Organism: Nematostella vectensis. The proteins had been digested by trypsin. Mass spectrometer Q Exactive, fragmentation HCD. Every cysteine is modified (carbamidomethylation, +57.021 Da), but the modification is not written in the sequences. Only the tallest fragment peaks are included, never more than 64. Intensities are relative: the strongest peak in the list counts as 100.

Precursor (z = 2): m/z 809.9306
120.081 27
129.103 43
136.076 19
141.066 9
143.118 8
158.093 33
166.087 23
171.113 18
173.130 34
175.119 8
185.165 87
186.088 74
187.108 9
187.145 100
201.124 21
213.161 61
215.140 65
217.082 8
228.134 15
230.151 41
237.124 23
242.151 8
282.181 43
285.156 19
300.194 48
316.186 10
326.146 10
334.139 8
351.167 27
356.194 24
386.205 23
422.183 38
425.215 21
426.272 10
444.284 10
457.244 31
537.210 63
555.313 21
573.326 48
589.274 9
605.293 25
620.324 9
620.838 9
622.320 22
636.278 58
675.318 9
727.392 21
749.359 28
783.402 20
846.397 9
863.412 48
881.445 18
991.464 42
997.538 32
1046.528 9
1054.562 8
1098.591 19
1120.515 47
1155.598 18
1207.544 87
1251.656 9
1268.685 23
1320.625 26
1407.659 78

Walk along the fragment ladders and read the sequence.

The precursor's neutral mass is 1617.847 Da, given m/z 809.9306 and charge 2+.

y-ion series, C-terminus onward, starting at 19.018 (water plus a proton):
y1 166.087: +147.069 = F
y2 237.124: +71.037 = A
y3 351.167: +114.043 = N
y(n) 622.320: +271.153 = unidentified residues
y(n) 1046.528: +424.208 = unidentified residues
From the last y ion to the whole peptide (MH+): 572.33 = unidentified residues

b series (read from the N-terminus; start 1.007, a proton):
b2 215.140: +214.133 = a gap that fits L/I + T (order open)
b3 316.186: +101.046 = T
b4 444.284: +128.098 = K
b5 573.326: +129.042 = E
b(n) 997.538: +424.212 = unidentified residues
b(n) 1098.591: +101.053 = T
b(n) 1155.598: +57.007 = G
b(n) 1268.685: +113.087 = L/I
From the last b ion to the whole peptide (MH+ - H2O): 332.16 = unidentified residues

Sequence with mass gaps: [gap 214.133]TKE[gap 424.212]TGLNAF. L is written for L/I.

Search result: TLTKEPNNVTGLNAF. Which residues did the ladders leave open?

214.133 Da is TL, whose residues add up to 214.132.
424.212 Da is PNNV, whose residues add up to 424.207.
Its calculated mass is 1617.836 Da, and the precursor gives 1617.847.

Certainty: 99%
Ion assignments:
y1	166.087
y2	237.124
y3	351.167
y6	622.320
y10	1046.528
b2	215.140
b3	316.186
b4	444.284
b5	573.326
b9	997.538
b10	1098.591
b11	1155.598
b12	1268.685
b14 2+	727.392
y3-NH3	334.139
y6-NH3	605.293
b4-H2O	426.272
b5-H2O	555.313
b8-NH3	881.445
b12-NH3	1251.656
a2	187.145
int(GLN)	285.156
int(PNN)	326.146
int(GLNA)	356.194
int(TGLN)	386.205
int(PNNV)	425.215
Imm-F	120.081